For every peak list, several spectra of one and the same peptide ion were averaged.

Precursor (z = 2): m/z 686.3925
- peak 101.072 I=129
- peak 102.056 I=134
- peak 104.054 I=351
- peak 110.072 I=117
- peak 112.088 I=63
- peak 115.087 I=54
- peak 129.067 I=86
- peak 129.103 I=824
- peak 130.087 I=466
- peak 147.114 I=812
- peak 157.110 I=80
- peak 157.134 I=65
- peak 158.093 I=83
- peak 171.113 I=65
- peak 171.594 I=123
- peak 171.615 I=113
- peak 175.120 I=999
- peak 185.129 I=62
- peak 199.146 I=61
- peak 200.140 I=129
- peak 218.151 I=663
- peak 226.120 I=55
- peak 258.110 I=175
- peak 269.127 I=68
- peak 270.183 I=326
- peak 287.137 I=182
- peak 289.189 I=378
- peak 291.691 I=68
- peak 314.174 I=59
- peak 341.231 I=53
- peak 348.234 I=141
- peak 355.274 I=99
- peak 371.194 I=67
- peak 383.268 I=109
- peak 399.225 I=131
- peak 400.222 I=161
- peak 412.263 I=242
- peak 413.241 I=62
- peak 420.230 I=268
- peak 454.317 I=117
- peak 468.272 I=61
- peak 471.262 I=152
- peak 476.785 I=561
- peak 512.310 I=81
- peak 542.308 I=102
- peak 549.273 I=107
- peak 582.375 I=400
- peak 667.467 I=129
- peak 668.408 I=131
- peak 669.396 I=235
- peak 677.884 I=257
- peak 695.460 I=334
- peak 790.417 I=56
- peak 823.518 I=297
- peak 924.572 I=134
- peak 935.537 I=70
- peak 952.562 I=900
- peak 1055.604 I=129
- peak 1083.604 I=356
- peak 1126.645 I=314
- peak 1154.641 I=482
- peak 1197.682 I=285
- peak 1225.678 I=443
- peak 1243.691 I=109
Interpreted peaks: [(147.114, "y1 +K"), (218.151, "y2 +A"), (289.189, "y3 +A"), (420.230, "y4 +M"), (549.273, "y5 +E"), (790.417, "y7 +IQ"), (341.231, "b3 +RAL"), (454.317, "b4 +L"), (582.375, "b5 +Q"), (695.460, "b6 +I"), (348.234, "b6(2+)"), (823.518, "b7 +Q"), (412.263, "b7(2+)"), (952.562, "b8 +E"), (476.785, "b8(2+)"), (1083.604, "b9 +M"), (542.308, "b9(2+)"), (1154.641, "b10 +A"), (1225.678, "b11 +A"), (129.103, "y1-H2O"), (130.087, "y1-NH3"), (200.140, "y2-H2O"), (1126.645, "y10-H2O"), (1197.682, "y11-H2O"), (935.537, "b8-NH3"), (468.272, "b8-NH3(2+)"), (667.467, "a6"), (924.572, "a8"), (1055.604, "a9"), (677.884, "prec-NH3(2+)"), (157.134, "internal AL-CO"), (185.129, "internal AL"), (258.110, "internal QE"), (371.194, "internal IQE"), (101.072, "immonium Q"), (102.056, "immonium E"), (104.054, "immonium M"), (112.088, "immonium R-NH3")]
Suggested sequence: RALLQIQEMAAK
Estimated confidence: high
Close rivals: -
Mods: none
Bond coverage: 9 of 11
Residues whose order the peaks leave open: R1-L3

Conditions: Source organism: Escherichia coli. Fragmented by HCD.